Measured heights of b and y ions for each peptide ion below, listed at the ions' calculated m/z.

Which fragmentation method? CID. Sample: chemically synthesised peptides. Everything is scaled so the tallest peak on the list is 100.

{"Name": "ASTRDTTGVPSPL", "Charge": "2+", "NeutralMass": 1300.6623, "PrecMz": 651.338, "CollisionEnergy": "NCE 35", "masses": [229.155, 260.124, 316.187, 367.177, 413.239, 416.225, 445.222, 493.749, 512.308, 531.252, 537.265, 569.329, 572.304, 585.791, 615.820, 632.300, 670.377, 733.348, 771.425, 790.369, 886.452, 889.437, 986.490, 1042.553, 1073.522, 1143.600, 1170.575, 1230.632], "heights": [25, 1, 2, 1, 52, 1, 1, 1, 2, 1, 3, 2, 1, 3, 1, 2, 1, 3, 1, 2, 1, 100, 1, 1, 15, 1, 1, 1], "ann": ["y2", "b3", "y3", "b7(2+)", "y4", "b4", "b9(2+)", "b10(2+)", "y5", "b5", "b11(2+)", "y6", "y11(2+)", "b12(2+)", "y12(2+)", "b6", "y7", "b7", "y8", "b8", "y9", "b9", "b10", "y10", "b11", "y11", "b12", "y12"]}

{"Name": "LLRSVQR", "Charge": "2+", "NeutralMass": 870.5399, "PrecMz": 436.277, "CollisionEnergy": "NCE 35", "masses": [175.119, 227.175, 245.143, 285.192, 303.178, 323.193, 349.221, 379.735, 383.277, 402.246, 470.309, 489.278, 569.377, 645.379, 697.436, 758.463], "heights": [55, 13, 1, 3, 7, 17, 5, 14, 21, 13, 6, 72, 31, 2, 100, 1], "ann": ["y1", "b2", "y4(2+)", "b5(2+)", "y2", "y5(2+)", "b6(2+)", "y6(2+)", "b3", "y3", "b4", "y4", "b5", "y5", "b6", "y6"]}

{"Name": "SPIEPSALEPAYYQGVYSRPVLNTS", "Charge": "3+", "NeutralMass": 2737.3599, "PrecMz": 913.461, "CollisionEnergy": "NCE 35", "masses": [298.176, 321.140, 427.219, 434.225, 437.243, 524.271, 533.293, 568.309, 611.304, 630.346, 660.849, 682.341, 742.381, 786.447, 795.425, 859.431, 873.479, 924.467, 972.479, 1021.520, 1029.021, 1036.542, 1055.018, 1064.539, 1092.557, 1103.544, 1135.611, 1153.079, 1192.632, 1209.621, 1255.620, 1266.642, 1277.645, 1320.691, 1418.684, 1483.754, 1546.742, 1603.764, 1702.832], "heights": [1, 2, 8, 2, 1, 1, 1, 4, 8, 24, 2, 10, 2, 12, 18, 9, 16, 11, 4, 3, 4, 10, 100, 3, 5, 4, 6, 32, 4, 55, 8, 42, 3, 2, 2, 1, 2, 1, 1], "ann": ["b3", "y3", "b4", "y4", "y8(2+)", "b5", "y5", "y10(2+)", "b6", "y6", "y12(2+)", "b7", "y13(2+)", "y7", "b8", "y15(2+)", "y8", "b9", "y17(2+)", "b10", "y18(2+)", "y9", "b19(2+)", "y19(2+)", "b11", "b20(2+)", "y10", "b21(2+)", "y11", "b22(2+)", "b12", "b23(2+)", "y23(2+)", "y12", "b13", "y13", "b14", "b15", "b16"]}

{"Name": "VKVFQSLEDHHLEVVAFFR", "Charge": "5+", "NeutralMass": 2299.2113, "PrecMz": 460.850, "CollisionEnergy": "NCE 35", "masses": [161.597, 164.123, 175.119, 228.171, 235.132, 237.657, 270.650, 301.687, 320.184, 322.187, 327.239, 369.719, 373.210, 395.208, 401.745, 418.896, 434.240, 466.266, 469.256, 474.307, 478.589, 500.253, 523.779, 537.947, 540.293, 554.626, 559.311, 566.958, 592.309, 602.366, 609.644, 611.328, 639.361, 660.351, 660.838, 689.398, 709.374, 738.430, 781.902, 802.482, 806.418, 831.436, 849.934, 867.472, 880.970, 916.489, 931.525, 1046.552], "heights": [1, 1, 1, 1, 11, 1, 10, 1, 2, 22, 1, 1, 1, 1, 1, 2, 15, 1, 25, 1, 1, 2, 1, 1, 25, 100, 1, 4, 1, 2, 1, 1, 1, 1, 1, 1, 1, 1, 5, 1, 1, 16, 1, 1, 4, 1, 1, 1], "ann": ["y2(2+)", "b3(2+)", "y1", "b2", "y3(2+)", "b4(2+)", "y4(2+)", "b5(2+)", "y5(2+)", "y2", "b3", "y6(2+)", "y9(3+)", "b10(3+)", "b7(2+)", "y10(3+)", "y7(2+)", "b8(2+)", "y3", "b4", "b12(3+)", "y12(3+)", "b9(2+)", "y13(3+)", "y4", "b14(3+)", "y9(2+)", "y14(3+)", "b10(2+)", "b5", "y15(3+)", "b16(3+)", "y5", "b17(3+)", "b11(2+)", "b6", "b18(3+)", "y6", "b13(2+)", "b7", "y13(2+)", "b14(2+)", "y14(2+)", "y7", "b15(2+)", "b16(2+)", "b8", "b9"]}

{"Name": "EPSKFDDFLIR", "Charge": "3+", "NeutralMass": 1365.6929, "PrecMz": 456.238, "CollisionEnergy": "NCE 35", "masses": [144.605, 175.119, 201.147, 221.618, 227.103, 274.681, 288.203, 314.135, 332.195, 352.666, 389.708, 401.287, 410.180, 463.243, 483.714, 527.290, 540.256, 548.355, 570.806, 589.298, 596.798, 619.332, 663.382, 778.409, 925.478], "heights": [1, 7, 10, 1, 1, 20, 81, 1, 8, 1, 3, 100, 1, 23, 1, 5, 1, 17, 12, 1, 1, 1, 11, 1, 1], "ann": ["y2(2+)", "y1", "y3(2+)", "b4(2+)", "b2", "y4(2+)", "y2", "b3", "y5(2+)", "b6(2+)", "y6(2+)", "y3", "b7(2+)", "y7(2+)", "b8(2+)", "y8(2+)", "b9(2+)", "y4", "y9(2+)", "b5", "b10(2+)", "y10(2+)", "y5", "y6", "y7"]}

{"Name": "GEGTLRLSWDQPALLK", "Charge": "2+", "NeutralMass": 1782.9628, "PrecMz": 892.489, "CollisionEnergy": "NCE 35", "masses": [260.197, 345.140, 373.281, 444.318, 458.225, 529.287, 541.371, 558.278, 614.326, 622.307, 669.429, 670.833, 706.352, 720.422, 727.410, 762.894, 770.946, 784.456, 799.457, 814.442, 863.978, 970.536, 1000.521, 1057.568, 1115.548, 1170.652, 1243.607, 1326.753, 1340.659, 1411.696, 1439.837, 1524.781, 1540.885, 1637.865], "heights": [2, 1, 3, 1, 1, 1, 15, 1, 6, 2, 22, 9, 12, 1, 4, 14, 3, 6, 36, 5, 2, 4, 6, 6, 100, 4, 33, 1, 1, 9, 1, 16, 1, 9], "ann": ["y2", "b4", "y3", "y4", "b5", "y9(2+)", "y5", "b10(2+)", "b6", "b11(2+)", "y6", "b12(2+)", "b13(2+)", "y12(2+)", "b7", "b14(2+)", "y13(2+)", "y7", "y14(2+)", "b8", "y15(2+)", "y8", "b9", "y9", "b10", "y10", "b11", "y11", "b12", "b13", "y12", "b14", "y13", "b15"]}

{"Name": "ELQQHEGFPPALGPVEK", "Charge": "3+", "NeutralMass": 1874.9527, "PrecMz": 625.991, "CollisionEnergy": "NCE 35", "masses": [243.134, 265.153, 276.155, 321.695, 357.213, 371.193, 375.224, 383.180, 405.740, 454.266, 472.277, 485.225, 499.251, 527.800, 529.298, 533.751, 556.311, 582.278, 617.796, 636.310, 642.382, 674.338, 689.362, 702.849, 713.419, 751.375, 753.391, 765.353, 800.910, 810.472, 822.374, 907.525, 969.442, 1054.593, 1066.495, 1111.615, 1240.657, 1347.669, 1404.691], "heights": [1, 1, 1, 1, 1, 1, 1, 1, 2, 100, 1, 3, 1, 1, 6, 5, 1, 1, 3, 1, 3, 6, 1, 1, 2, 1, 1, 1, 1, 14, 1, 5, 20, 1, 1, 1, 1, 1, 1], "ann": ["b2", "y5(2+)", "y2", "y6(2+)", "y7(2+)", "b3", "y3", "b6(2+)", "y8(2+)", "y9(2+)", "y4", "b8(2+)", "b4", "y10(2+)", "y5", "b9(2+)", "y11(2+)", "b10(2+)", "b11(2+)", "b5", "y6", "b12(2+)", "y13(2+)", "b13(2+)", "y7", "b14(2+)", "y14(2+)", "b6", "b15(2+)", "y8", "b7", "y9", "b8", "y10", "b9", "y11", "y12", "b12", "b13"]}

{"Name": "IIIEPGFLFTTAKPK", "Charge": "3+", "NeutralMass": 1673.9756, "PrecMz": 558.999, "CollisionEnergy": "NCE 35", "masses": [186.634, 222.152, 227.175, 244.166, 272.676, 323.200, 340.259, 372.261, 396.734, 443.298, 453.276, 469.302, 526.811, 544.345, 603.848, 623.376, 645.393, 668.369, 716.416, 724.911, 770.445, 781.453, 792.461, 883.529, 905.545, 1030.597, 1109.635, 1206.688, 1303.730, 1335.731], "heights": [1, 1, 6, 1, 1, 1, 1, 1, 1, 1, 1, 1, 1, 1, 6, 1, 1, 3, 1, 100, 1, 5, 1, 1, 1, 1, 1, 1, 1, 1], "ann": ["y3(2+)", "y4(2+)", "b2", "y2", "y5(2+)", "y6(2+)", "b3", "y3", "y7(2+)", "y4", "y8(2+)", "b4", "y9(2+)", "y5", "y11(2+)", "b6", "y6", "y12(2+)", "b13(2+)", "y13(2+)", "b7", "y14(2+)", "y7", "b8", "y8", "b9", "y10", "y11", "b12", "y12"]}

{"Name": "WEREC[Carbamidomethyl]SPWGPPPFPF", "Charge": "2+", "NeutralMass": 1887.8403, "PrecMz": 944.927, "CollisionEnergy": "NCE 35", "masses": [263.139, 316.129, 410.207, 472.230, 473.198, 507.260, 566.237, 594.748, 601.273, 604.313, 643.275, 691.801, 701.366, 740.327, 758.387, 761.304, 787.366, 813.862, 848.336, 851.888, 862.388, 1041.519, 1128.551, 1131.468, 1188.489, 1285.542, 1288.582, 1382.595, 1417.625, 1479.647, 1573.726, 1626.716], "heights": [1, 1, 1, 5, 1, 3, 1, 1, 6, 30, 1, 3, 70, 4, 59, 15, 8, 100, 54, 1, 14, 51, 16, 68, 74, 16, 5, 4, 5, 1, 3, 43], "ann": ["y2", "b2", "y3", "b3", "b7(2+)", "y4", "b8(2+)", "b9(2+)", "b4", "y5", "b10(2+)", "b11(2+)", "y6", "b12(2+)", "y7", "b5", "y13(2+)", "b13(2+)", "b6", "y14(2+)", "b14(2+)", "y9", "y10", "b8", "b9", "b10", "y11", "b11", "y12", "b12", "y13", "b13"]}